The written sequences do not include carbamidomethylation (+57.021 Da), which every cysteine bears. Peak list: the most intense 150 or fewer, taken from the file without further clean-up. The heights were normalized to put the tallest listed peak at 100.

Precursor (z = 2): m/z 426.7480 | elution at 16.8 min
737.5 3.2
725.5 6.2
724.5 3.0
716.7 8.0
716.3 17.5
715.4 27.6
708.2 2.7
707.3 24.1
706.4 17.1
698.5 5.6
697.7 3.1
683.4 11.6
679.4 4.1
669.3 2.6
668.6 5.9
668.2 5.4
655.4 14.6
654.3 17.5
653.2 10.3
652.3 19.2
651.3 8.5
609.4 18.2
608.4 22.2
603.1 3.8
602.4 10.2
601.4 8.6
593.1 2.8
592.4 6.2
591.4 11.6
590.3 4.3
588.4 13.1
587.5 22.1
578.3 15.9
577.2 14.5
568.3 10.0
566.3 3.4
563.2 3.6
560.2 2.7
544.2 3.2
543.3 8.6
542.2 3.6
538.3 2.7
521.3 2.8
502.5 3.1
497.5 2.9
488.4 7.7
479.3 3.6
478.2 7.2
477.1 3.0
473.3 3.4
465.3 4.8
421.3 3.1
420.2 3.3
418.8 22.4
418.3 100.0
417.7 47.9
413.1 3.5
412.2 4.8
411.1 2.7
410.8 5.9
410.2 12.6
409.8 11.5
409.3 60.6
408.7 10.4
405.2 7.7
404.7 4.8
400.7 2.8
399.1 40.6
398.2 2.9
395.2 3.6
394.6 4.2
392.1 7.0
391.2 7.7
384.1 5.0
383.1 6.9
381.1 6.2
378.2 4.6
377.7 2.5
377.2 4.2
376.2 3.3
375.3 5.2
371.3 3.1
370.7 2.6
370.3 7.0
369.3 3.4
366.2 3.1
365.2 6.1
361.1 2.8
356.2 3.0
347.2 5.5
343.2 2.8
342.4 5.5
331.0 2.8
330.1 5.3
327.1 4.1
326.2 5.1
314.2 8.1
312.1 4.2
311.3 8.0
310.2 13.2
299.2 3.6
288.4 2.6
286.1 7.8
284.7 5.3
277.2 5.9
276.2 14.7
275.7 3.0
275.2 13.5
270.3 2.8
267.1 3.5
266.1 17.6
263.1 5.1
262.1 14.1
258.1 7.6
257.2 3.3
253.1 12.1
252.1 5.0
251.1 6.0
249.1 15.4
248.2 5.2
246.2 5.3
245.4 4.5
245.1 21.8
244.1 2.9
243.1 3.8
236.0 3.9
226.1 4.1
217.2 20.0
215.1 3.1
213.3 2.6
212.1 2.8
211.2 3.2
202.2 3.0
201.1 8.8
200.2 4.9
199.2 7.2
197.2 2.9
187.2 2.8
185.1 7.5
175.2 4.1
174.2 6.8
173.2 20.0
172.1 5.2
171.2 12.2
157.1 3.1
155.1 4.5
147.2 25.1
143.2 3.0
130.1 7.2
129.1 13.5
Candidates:
#1 HQVLLDK (0.99)
Molecular formula: C38H65N11O11 | Monoisotopic mass: 851.4865 Da | Matched intensity: 18% | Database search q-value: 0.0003 | From protein: Cell division cycle 5-like protein (AB1Y20_020707, A0AB34K070) | Position in protein: 720-726 | Observed mass: 851.481 Da
Peak annotations:
precursor-H2O++ 417.7
y(6) 715.4
y(1) 147.2
y(5) 587.5
b(2) 266.1
b(6) 706.4
b(2)-NH3 249.1
y(2) 262.1
y(1)-H2O 129.1
b(5) 591.4
y(4) 488.4
b(3) 365.2
b(3)-H2O 347.2
b(2)-H2O 248.2
y(3) 375.3

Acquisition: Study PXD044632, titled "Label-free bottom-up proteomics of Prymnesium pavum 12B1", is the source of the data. Organism of origin: Prymnesium parvum. Recorded for this sample: strain: 12B1; material: lyophilized cell pellet; extract: tryptic peptides (urea/SDS lysate). Digestion: trypsin. Measured on Orbitrap Fusion (CID). The fragment scans are low resolution (about ±0.5 m/z).